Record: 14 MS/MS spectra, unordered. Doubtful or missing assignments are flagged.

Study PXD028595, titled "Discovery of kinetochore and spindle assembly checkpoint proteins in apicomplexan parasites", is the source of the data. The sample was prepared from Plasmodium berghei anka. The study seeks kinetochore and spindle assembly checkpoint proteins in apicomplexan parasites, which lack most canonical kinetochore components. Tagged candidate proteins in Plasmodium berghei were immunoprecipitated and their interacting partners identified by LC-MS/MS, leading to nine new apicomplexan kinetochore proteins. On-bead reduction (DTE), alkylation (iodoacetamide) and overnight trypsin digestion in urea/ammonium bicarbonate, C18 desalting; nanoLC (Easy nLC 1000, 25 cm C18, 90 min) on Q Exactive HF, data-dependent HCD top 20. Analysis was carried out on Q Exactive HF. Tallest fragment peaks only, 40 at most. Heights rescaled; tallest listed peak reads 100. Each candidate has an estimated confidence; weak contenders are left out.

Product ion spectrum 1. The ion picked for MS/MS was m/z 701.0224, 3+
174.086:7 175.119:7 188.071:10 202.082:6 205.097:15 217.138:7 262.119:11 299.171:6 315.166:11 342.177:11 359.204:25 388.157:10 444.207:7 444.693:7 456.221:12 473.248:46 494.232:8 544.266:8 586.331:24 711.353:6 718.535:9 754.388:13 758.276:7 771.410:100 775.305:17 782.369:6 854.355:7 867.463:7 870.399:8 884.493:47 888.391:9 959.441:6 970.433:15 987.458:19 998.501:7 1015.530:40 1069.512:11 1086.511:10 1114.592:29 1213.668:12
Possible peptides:
1. NSLEGNC(cam)LVVMIANINPSR, 0.99
Molecular formula: C87H149N27O29S2
Mass error: -0.1 ppm
Ion assignments:
- a2, 174.086
- y1, 175.119
- b2, 202.082
- int IAN, 299.171
- b3, 315.166
- y3-NH3, 342.177
- y3, 359.204
- b4, 444.207
- y4-NH3, 456.221
- y4, 473.248
- y5, 586.331
- y7-NH3, 754.388
- b7-NH3, 758.276
- y7, 771.410
- b7, 775.305
- y8-NH3, 867.463
- y8, 884.493
- b8, 888.391
- b9-NH3, 970.433
- b9, 987.458
- y9-NH3, 998.501
- y9, 1015.530
- b10-NH3, 1069.512
- b10, 1086.511
- y10, 1114.592
- y11, 1213.668

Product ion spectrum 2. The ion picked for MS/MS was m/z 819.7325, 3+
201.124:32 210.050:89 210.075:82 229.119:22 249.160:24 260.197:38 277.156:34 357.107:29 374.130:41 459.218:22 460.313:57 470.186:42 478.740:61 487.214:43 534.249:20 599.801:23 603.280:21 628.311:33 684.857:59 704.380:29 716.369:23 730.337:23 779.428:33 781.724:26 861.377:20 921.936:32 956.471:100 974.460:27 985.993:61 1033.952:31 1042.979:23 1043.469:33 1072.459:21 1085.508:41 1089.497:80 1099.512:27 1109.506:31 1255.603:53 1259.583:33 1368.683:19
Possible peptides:
1. N(deam)GSNIKDMLDIGLEHDEDSLLK, 0.95
Molecular formula: C103H169N27O40S
Mass error: +0.6 ppm
Ion assignments:
- int SL, 201.124
- int LD, 229.119
- y2, 260.197
- b4-NH3, 357.107
- b4, 374.130
- a5, 459.218
- y4, 460.313
- b5-NH3, 470.186
- y8++, 478.740
- b5, 487.214
- y9-H2O++, 534.249
- y10++, 599.801
- y11++, 628.311
- y12++, 684.857
- y6, 704.380
- b7, 730.337
- b8, 861.377
- y16++, 921.936
- y8, 956.471
- b9, 974.460
- y17++, 985.993
- b19-H2O++, 1033.952
- b10-NH3, 1072.459
- y9, 1085.508
- b10, 1089.497
- b20++, 1099.512
- y11, 1255.603
- b12, 1259.583
- y12, 1368.683

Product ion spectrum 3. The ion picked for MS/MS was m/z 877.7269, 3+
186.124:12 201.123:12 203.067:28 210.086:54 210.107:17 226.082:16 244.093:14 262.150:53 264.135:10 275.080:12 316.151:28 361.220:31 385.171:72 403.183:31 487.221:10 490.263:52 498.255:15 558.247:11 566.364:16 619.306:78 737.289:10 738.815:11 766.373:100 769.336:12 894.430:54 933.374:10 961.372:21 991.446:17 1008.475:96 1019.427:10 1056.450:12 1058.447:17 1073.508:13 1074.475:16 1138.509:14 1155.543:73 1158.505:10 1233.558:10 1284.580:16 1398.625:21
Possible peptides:
1. SDLSIGKNEEC(cam)NEFNQFEEVSR, 0.99
Molecular formula: C109H167N31O43S
Mass error: +1.3 ppm
Ion assignments:
- int GK, 186.124
- int LS, 201.123
- b2, 203.067
- int NE-H2O, 226.082
- int NE, 244.093
- y2, 262.150
- int C(cam)N, 275.080
- b3, 316.151
- y3, 361.220
- b4-H2O, 385.171
- b4, 403.183
- y4, 490.263
- b5-H2O, 498.255
- y5, 619.306
- b13++, 738.815
- y6, 766.373
- y7, 894.430
- y8-NH3, 991.446
- y8, 1008.475
- y17++, 1058.447
- b10, 1073.508
- y9-NH3, 1138.509
- y9, 1155.543
- y19++, 1158.505
- b11, 1233.558
- y10, 1284.580
- y11, 1398.625

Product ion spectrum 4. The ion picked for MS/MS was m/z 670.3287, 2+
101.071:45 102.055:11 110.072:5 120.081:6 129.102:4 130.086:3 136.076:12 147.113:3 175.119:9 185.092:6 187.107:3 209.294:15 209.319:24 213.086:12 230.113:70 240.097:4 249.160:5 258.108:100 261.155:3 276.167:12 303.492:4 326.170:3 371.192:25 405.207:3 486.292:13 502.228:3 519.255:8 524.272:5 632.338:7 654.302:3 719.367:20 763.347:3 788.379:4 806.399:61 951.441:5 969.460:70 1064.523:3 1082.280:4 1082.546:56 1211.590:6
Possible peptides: unidentified

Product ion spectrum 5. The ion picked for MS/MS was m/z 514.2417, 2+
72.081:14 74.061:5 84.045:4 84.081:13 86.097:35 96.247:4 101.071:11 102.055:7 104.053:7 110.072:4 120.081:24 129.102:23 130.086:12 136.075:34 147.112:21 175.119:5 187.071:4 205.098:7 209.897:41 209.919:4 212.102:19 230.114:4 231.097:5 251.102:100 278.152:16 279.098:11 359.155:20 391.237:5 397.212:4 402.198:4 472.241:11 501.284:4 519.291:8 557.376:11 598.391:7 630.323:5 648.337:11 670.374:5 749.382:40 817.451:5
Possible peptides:
1. N(deam)YTEQIMK, 0.99
Molecular formula: C44H70N10O16S
Mass error: -0.3 ppm
Ion assignments:
- Imm-T, 74.061
- Imm-E-H2O, 84.045
- Imm-K-NH3, 84.081
- Imm-L/I, 86.097
- Imm-Q, 101.071
- Imm-E, 102.055
- Imm-M, 104.053
- y1-H2O, 129.102
- y1-NH3, 130.086
- Imm-Y, 136.075
- y1, 147.112
- int TE, 231.097
- a2, 251.102
- y2, 278.152
- b2, 279.098
- int TEQ, 359.155
- y3, 391.237
- int TEQI, 472.241
- y4-H2O, 501.284
- y4, 519.291
- y5-H2O, 630.323
- y5, 648.337
- y6, 749.382

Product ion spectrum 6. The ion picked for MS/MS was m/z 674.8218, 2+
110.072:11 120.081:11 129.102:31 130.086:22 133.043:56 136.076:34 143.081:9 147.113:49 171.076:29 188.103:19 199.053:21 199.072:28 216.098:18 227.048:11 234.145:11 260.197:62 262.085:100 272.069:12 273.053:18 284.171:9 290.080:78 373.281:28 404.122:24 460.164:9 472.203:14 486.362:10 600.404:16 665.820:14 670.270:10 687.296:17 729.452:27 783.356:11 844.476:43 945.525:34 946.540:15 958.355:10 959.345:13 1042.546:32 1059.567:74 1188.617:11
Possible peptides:
1. C(cam)ENTDENLILK, 0.99
Molecular formula: C55H93N15O22S
Mass error: -3.7 ppm
Ion assignments:
- y1-H2O, 129.102
- y1-NH3, 130.086
- a1, 133.043
- y1, 147.113
- int NT-CO, 188.103
- int NT, 216.098
- y2, 260.197
- a2, 262.085
- b2-H2O, 272.069
- b2, 290.080
- y3, 373.281
- b3, 404.122
- int ENTD, 460.164
- int DENL, 472.203
- y4, 486.362
- y5, 600.404
- precursor-H2O++, 665.820
- y6, 729.452
- y7, 844.476
- y8, 945.525
- y8 13C, 946.540
- b8-H2O, 958.355
- b8-NH3, 959.345
- y9-NH3, 1042.546
- y9, 1059.567
- y10, 1188.617

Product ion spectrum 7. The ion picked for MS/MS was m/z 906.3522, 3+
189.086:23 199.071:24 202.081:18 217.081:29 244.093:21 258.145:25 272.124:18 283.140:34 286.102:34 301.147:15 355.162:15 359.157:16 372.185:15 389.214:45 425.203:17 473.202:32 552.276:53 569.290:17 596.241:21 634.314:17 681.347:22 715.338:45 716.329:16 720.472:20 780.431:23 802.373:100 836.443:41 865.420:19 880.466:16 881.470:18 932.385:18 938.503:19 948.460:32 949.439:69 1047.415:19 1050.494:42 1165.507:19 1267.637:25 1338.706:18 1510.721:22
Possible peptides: unidentified

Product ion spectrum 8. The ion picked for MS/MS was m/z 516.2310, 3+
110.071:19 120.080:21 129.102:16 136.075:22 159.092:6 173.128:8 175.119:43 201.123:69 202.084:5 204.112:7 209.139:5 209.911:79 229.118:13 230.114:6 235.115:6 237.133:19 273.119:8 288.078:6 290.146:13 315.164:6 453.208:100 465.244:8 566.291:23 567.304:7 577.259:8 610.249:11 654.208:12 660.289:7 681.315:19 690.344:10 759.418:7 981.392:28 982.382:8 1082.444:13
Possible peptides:
1. N(deam)LVHNN(deam)GDDIYDR, 0.80
2. N(deam)LVHN(deam)NGDDIYDR, 0.15
The doubt is over which residue is modified.
Ion assignments under the best match:
- Imm-H, 110.071
- Imm-Y, 136.075
- y1, 175.119
- a2, 201.123
- int VH-CO, 209.139
- b2, 229.118
- int VH, 237.133
- y2-NH3, 273.119
- int N(deam)GD, 288.078
- y2, 290.146
- y3, 453.208
- b4, 465.244
- y4, 566.291
- y4 13C, 567.304
- y10++, 610.249
- y5, 681.315
- b9, 981.392
- b9 13C, 982.382
- y9, 1082.444

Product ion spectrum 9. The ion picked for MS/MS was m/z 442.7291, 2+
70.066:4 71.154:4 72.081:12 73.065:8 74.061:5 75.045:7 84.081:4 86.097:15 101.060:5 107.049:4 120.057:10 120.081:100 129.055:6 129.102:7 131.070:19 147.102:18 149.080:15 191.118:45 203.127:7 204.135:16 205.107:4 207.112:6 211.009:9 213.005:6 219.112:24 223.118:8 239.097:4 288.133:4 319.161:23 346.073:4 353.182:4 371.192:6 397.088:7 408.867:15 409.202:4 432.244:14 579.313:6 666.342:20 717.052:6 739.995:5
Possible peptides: unidentified

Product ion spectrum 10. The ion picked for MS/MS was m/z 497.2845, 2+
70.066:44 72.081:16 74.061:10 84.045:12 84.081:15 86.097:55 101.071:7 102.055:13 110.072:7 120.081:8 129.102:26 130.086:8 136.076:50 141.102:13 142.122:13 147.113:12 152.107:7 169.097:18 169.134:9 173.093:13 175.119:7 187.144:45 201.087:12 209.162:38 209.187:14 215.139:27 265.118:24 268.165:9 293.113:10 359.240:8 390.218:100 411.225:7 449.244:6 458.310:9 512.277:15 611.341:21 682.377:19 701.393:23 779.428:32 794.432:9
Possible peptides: no reliable match

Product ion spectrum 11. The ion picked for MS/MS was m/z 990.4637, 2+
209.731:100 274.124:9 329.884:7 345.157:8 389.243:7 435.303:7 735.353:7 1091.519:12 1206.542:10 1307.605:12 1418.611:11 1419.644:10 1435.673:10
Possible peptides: no confident match

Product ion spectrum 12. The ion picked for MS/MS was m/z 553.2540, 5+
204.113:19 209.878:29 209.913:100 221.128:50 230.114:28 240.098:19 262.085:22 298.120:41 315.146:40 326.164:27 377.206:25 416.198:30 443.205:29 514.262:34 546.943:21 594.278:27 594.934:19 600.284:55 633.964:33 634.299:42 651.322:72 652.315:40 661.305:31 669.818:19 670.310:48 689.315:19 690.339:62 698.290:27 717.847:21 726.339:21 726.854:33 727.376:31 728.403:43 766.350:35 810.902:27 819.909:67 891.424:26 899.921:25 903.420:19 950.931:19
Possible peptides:
1. WQQGN(deam)TFTC(cam)SVLHEGLHN(deam)HHTEK, 0.80
2. WQQ(deam)GNTFTC(cam)SVLHEGLHN(deam)HHTEK, 0.10
3. WQQGNTFTC(cam)SVLHEGLHN(deam)HHTEK selected as M+1, 0.05
Ion assignments under the best match:
- int TC(cam), 262.085
- b2-NH3, 298.120
- b2, 315.146
- y5++, 326.164
- y3, 377.206
- b3, 443.205
- y4, 514.262
- y14+++, 546.943
- y15+++, 600.284
- y16+++, 633.964
- y5-NH3, 634.299
- y5, 651.322
- y5 13C, 652.315
- y11-H2O++, 661.305
- y11++, 670.310
- b6-H2O, 698.290
- y12-H2O++, 717.847
- y12++, 726.854
- y6, 766.350
- y14-H2O++, 810.902
- y14++, 819.909
- y15++, 899.921
- y7, 903.420

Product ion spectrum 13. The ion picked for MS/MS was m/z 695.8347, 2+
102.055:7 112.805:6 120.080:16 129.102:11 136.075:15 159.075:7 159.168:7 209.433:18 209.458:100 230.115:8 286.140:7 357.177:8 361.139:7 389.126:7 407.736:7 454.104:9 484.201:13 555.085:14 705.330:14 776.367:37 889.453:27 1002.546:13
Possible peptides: unassigned

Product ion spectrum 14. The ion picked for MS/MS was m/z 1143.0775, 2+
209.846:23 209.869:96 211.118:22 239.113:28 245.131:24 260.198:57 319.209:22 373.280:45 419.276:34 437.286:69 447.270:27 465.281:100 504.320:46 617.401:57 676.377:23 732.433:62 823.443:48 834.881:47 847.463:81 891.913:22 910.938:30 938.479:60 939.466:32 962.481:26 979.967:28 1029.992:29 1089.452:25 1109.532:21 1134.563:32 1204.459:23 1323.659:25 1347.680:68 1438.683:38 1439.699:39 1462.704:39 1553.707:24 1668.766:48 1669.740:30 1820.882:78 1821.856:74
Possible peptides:
1. IITHPNFN(deam)GNTLDN(deam)DIMLIK, 0.99
Molecular formula: C101H161N25O33S
Mass error: -0.2 ppm
Ion assignments:
- int TH-CO, 211.118
- int TH, 239.113
- int IM, 245.131
- y2, 260.198
- y3, 373.280
- a4, 437.286
- b4-H2O, 447.270
- b4, 465.281
- y4, 504.320
- y5, 617.401
- b6, 676.377
- y6, 732.433
- b7, 823.443
- b15++, 834.881
- y7, 847.463
- y16++, 910.938
- b8, 938.479
- y8, 962.481
- y18++, 1029.992
- b10, 1109.532
- precursor-NH3++, 1134.563
- b12, 1323.659
- y12, 1347.680
- b13, 1438.683
- b13 13C, 1439.699
- y13, 1462.704
- b14, 1553.707
- b15, 1668.766
- y16, 1820.882
- y16 13C, 1821.856